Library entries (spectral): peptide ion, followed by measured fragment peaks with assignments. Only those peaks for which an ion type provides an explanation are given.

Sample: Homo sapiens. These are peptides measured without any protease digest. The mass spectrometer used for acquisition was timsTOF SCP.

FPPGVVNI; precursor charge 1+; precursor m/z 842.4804
597.340	999 [b6]
695.411	978 [y7]
825.450	698 [precursor-NH3]
598.354	542 [y6]
711.387	427 [b7]
498.274	413 [b5]
351.209	208 [int. PPGV]
399.204	183 [b4]
450.275	123 [int. PPGVV]
470.276	119 [a5]
824.471	109 [precursor-H2O]
Confidence: 0.99

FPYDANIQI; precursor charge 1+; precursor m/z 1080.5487
821.385	999 [b7]
708.300	991 [b6]
594.261	874 [b5]
949.449	511 [b8]
691.274	503 [b6-NH3]
793.392	424 [a7]
674.316	285 [int. PYDANI]
523.221	274 [b4]
656.319	247 [y6-NH3]
1063.514	198 [precursor-NH3]
447.189	189 [int. PYDA]
561.236	153 [int. PYDAN]
933.466	140 [y8]
915.477	115 [y8-H2O]
414.198	86 [int. DANI]
566.263	85 [a5]
376.152	78 [int. PYD]
505.209	68 [b4-H2O]
Confidence: 0.99

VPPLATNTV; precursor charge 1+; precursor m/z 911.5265
812.455	999 [y8]
478.306	693 [b5]
894.501	684 [precursor-NH3]
794.438	597 [b8]
715.402	551 [y7]
693.394	452 [b7]
579.353	384 [b6]
893.509	344 [precursor-H2O]
379.242	238 [int. PPLA]
407.267	150 [b4]
675.377	114 [b7-H2O]
697.398	95 [y7-H2O]
480.286	84 [int. PPLAT]
766.444	81 [a8]
505.265	73 [y5]
Confidence: 0.99

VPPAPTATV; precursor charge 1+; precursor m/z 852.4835
753.417	999 [y8]
488.273	713 [y5]
656.360	380 [y7]
634.355	272 [b7]
735.402	251 [b8]
834.454	140 [precursor-H2O]
470.263	96 [y5-H2O]
717.400	68 [b8-H2O]
365.222	61 [b4]
270.148	44 [int. APT]
462.274	43 [b5]
371.199	36 [int. PTAT]
638.353	35 [y7-H2O]
606.360	35 [a7]
266.152	33 [int. PPA]
545.310	30 [b6-H2O]
337.227	28 [a4]
563.320	24 [b6]
Confidence: 0.99

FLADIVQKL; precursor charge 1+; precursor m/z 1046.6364
447.226	999 [b4]
659.376	516 [b6]
532.314	453 [a5]
560.313	448 [b5]
487.325	285 [y4]
413.243	192 [int. LADI]
631.390	186 [a6]
388.257	181 [y3]
600.407	165 [y5]
332.203	129 [b3]
300.158	129 [int. LAD]
399.228	96 [int. ADIV]
641.376	91 [b6-H2O]
770.433	87 [b7-NH3]
356.230	77 [int. VQK]
233.163	74 [a2]
328.189	65 [int. DIV]
787.450	54 [b7]
370.247	49 [y3-H2O]
Confidence: 0.98